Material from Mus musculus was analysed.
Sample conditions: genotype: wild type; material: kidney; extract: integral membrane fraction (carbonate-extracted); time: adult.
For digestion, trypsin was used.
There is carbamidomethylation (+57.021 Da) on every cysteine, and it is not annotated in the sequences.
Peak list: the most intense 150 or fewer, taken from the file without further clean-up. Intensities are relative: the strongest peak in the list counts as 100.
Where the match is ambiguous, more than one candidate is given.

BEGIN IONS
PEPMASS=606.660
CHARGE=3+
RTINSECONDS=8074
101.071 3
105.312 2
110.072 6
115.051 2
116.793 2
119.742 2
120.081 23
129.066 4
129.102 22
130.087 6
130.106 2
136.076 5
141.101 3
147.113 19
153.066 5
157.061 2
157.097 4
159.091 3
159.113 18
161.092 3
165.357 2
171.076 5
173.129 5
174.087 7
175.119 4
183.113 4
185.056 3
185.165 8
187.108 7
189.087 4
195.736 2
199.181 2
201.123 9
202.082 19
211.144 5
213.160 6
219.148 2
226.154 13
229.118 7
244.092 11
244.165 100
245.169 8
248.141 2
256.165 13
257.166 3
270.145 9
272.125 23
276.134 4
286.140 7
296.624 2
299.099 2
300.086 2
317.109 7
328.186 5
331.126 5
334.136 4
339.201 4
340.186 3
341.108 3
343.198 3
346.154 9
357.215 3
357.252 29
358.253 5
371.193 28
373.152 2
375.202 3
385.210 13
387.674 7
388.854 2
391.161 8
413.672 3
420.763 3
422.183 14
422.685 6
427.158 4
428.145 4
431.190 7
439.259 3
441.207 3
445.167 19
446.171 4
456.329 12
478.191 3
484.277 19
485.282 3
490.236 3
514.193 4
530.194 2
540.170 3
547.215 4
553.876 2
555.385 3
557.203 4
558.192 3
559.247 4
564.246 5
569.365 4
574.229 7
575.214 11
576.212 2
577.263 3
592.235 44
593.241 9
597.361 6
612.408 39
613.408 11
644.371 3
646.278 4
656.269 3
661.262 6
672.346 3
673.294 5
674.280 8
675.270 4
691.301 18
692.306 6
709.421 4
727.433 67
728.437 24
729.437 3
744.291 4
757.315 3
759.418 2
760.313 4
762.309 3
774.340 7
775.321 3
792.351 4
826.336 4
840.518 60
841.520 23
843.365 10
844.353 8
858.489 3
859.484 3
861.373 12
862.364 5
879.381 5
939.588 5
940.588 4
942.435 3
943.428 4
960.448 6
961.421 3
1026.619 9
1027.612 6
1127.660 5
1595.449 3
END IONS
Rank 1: NSDQFVTSVLDGVVLPK
Reliability: 99%
Mods: none
Share of listed intensity explained: 76%
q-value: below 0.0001
From protein: Carboxylesterase 1F (Ces1f, Q91WU0)
Position in protein: 313-329
Order taken from the database: N1-S2
Fragment assignments:
| m/z | ion |
|---|---|
| 101.071 | immonium Q |
| 120.081 | immonium F |
| 129.102 | y1-H2O |
| 130.087 | y1-NH3 |
| 130.106 | y1-H2O isotope |
| 147.113 | y1 |
| 157.097 | int. GV |
| 159.113 | int. SV-CO |
| 161.092 | int. TS-CO |
| 171.076 | int. TS-H2O |
| 173.129 | int. VT-CO |
| 174.087 | a2 |
| 183.113 | int. VT-H2O |
| 185.056 | b2-NH3 |
| 185.165 | int. VL-CO |
| 187.108 | int. SV |
| 189.087 | int. TS |
| 201.123 | int. VT |
| 202.082 | b2 |
| 211.144 | int. LP |
| 213.160 | int. VL |
| 226.154 | y2-H2O |
| 229.118 | int. LD |
| 244.092 | int. DQ |
| 244.165 | y2 |
| 245.169 | y2 isotope |
| 248.141 | int. QF-CO |
| 256.165 | int. GVV |
| 257.166 | int. GVV isotope |
| 272.125 | int. DGV |
| 276.134 | int. QF |
| 286.140 | int. LDG |
| 299.099 | b3-H2O |
| 300.086 | b3-NH3 |
| 317.109 | b3 |
| 328.186 | int. VLD |
| 331.126 | int. SDQ |
| 357.252 | y3 |
| 358.253 | y3 isotope |
| 371.193 | int. DGVV |
| 375.202 | int. QFV |
| 385.210 | int. VLDG |
| 391.161 | int. DQF |
| 420.763 | y8++ |
| 427.158 | b4-H2O |
| 428.145 | b4-NH3 |
| 445.167 | b4 |
| 446.171 | b4 isotope |
| 478.191 | int. SDQF |
| 555.385 | y5 |
| 574.229 | b5-H2O |
| 575.214 | b5-NH3 |
| 576.212 | b5-NH3 isotope |
| 592.235 | b5 |
| 593.241 | b5 isotope |
| 612.408 | y6 |
| 613.408 | y6 isotope |
| 673.294 | b6-H2O |
| 674.280 | b6-NH3 |
| 691.301 | b6 |
| 692.306 | b6 isotope |
| 709.421 | y7-H2O |
| 727.433 | y7 |
| 728.437 | y7 isotope |
| 729.437 | y7 2nd isotope |
| 774.340 | b7-H2O |
| 775.321 | b7-NH3 |
| 792.351 | b7 |
| 840.518 | y8 |
| 841.520 | y8 isotope |
| 861.373 | b8-H2O |
| 862.364 | b8-NH3 |
| 879.381 | b8 |
| 939.588 | y9 |
| 940.588 | y9 isotope |
| 960.448 | b9-H2O |
| 961.421 | b9-NH3 |
| 1026.619 | y10 |
| 1127.660 | y11 |